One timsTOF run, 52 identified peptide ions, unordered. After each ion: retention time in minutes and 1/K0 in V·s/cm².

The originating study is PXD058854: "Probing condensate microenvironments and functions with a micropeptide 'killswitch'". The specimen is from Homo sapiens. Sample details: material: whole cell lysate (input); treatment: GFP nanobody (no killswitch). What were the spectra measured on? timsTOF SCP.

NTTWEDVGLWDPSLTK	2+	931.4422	49.4	1.114
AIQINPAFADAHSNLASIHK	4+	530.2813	35.3	0.831
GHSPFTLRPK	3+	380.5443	18.0	0.689
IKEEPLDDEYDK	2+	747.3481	19.1	1.004
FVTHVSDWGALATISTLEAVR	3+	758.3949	55.0	0.909
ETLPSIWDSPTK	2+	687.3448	38.9	0.984
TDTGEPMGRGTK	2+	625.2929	11.1	0.950
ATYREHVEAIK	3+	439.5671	13.7	0.778
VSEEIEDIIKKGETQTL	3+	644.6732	43.0	0.834
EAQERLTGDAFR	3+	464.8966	20.3	0.728
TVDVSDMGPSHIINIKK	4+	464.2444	33.5	0.748
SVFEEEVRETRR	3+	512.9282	19.5	0.765
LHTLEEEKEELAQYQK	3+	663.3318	27.2	0.921
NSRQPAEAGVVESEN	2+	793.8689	15.4	0.990
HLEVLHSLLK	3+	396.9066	32.9	0.714
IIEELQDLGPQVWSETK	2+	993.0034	48.4	1.170
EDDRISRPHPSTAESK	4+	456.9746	11.4	0.805
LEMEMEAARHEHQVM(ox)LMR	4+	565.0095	30.7	0.881
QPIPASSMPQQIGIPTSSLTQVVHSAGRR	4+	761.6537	43.8	0.986
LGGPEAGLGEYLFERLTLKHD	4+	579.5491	53.6	0.824
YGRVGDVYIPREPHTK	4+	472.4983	22.2	0.776
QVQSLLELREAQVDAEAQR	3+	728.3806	36.5	0.980
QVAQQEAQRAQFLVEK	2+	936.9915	26.9	1.243
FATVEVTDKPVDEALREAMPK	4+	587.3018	41.9	0.885
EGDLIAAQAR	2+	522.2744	19.9	0.835
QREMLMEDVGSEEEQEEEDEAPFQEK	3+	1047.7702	36.3	1.011
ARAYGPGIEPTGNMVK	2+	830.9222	24.9	1.067
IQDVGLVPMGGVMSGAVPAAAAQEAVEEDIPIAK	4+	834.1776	59.9	1.075
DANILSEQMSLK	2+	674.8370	37.6	0.975
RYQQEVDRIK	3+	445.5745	12.8	0.746
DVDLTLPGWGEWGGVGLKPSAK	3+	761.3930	54.5	1.017
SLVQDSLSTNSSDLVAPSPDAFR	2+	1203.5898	43.8	1.279
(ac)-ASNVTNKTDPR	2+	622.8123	13.5	0.942
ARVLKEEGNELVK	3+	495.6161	16.4	0.829
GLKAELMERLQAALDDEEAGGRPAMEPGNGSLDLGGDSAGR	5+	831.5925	51.1	1.073
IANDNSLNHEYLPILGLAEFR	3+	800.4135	56.8	1.061
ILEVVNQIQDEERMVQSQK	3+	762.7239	43.1	0.989
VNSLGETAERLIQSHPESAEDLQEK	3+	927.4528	39.2	1.063
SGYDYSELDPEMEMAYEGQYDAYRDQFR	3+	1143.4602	46.2	1.094
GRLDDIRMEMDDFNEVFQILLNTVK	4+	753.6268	64.1	0.993
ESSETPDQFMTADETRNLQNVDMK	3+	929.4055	36.5	1.026
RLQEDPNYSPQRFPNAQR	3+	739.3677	21.0	0.931
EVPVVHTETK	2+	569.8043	19.0	0.895
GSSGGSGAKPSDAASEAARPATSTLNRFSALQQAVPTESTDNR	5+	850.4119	36.8	1.091
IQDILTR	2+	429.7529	26.1	0.782
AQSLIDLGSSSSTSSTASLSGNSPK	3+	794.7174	35.9	1.055
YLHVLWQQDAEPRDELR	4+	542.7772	35.5	0.826
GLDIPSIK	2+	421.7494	35.1	0.781
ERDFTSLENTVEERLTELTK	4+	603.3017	52.0	0.864
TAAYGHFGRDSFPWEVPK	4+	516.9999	38.3	0.869
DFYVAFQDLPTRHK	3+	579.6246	39.0	0.812
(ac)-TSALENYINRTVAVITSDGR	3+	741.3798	63.2	0.982